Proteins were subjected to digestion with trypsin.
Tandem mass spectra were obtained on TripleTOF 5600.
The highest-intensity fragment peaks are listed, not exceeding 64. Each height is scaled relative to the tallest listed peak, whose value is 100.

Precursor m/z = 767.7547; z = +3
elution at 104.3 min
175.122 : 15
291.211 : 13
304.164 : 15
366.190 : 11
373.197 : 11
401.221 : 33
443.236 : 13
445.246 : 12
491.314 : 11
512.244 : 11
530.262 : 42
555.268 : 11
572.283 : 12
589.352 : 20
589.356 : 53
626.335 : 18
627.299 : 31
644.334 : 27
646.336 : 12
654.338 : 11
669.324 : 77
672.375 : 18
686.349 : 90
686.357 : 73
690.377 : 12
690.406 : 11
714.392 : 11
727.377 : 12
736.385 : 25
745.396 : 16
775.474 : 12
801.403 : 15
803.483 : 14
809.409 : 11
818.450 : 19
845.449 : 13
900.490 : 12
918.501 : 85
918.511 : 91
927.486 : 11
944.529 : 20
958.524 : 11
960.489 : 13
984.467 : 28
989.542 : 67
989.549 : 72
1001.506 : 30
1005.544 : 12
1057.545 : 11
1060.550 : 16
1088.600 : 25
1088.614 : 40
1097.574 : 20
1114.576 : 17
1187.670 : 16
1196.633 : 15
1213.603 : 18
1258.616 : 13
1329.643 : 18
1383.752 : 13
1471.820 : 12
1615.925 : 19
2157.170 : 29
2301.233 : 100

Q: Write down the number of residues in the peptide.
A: A total of 18 residues.

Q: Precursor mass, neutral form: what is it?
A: Neutral mass = 3 × (m/z − 1.00728) = 2300.242 Da.

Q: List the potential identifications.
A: (+144.10)-K(+144.10)GDTLDAVVLSIDPERER
Match confidence: firm, 99%
Other candidates: none in contention

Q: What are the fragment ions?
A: y1 = 175.122, y2 = 304.164, y3-NH3 = 443.236, int PERE = 512.244, y4-NH3 = 572.283, b3 = 589.356, y5-NH3 = 669.324, y5 = 686.357, b4 = 690.406, b5 = 803.483, b6-H2O = 900.490, b6 = 918.511, y8-NH3 = 984.467, b7 = 989.549, y8 = 1001.506, b8 = 1088.614, y9-NH3 = 1097.574, y9 = 1114.576, b9 = 1187.670, y10-NH3 = 1196.633, y12 = 1383.752, b13 = 1615.925

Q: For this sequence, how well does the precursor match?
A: theoretical_mz=767.7599; error=-6.8 ppm.

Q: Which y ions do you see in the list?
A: y1, y2, y5, y8, y9 and y12.

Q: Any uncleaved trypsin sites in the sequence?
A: Cleavage did not occur after K1 and R16; the total is 2.

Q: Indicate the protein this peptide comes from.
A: 30S ribosomal protein S1 (DN052_02460, A0A2W1K5E4), residues 420 to 437 (not unique: other genes encoding it, 1).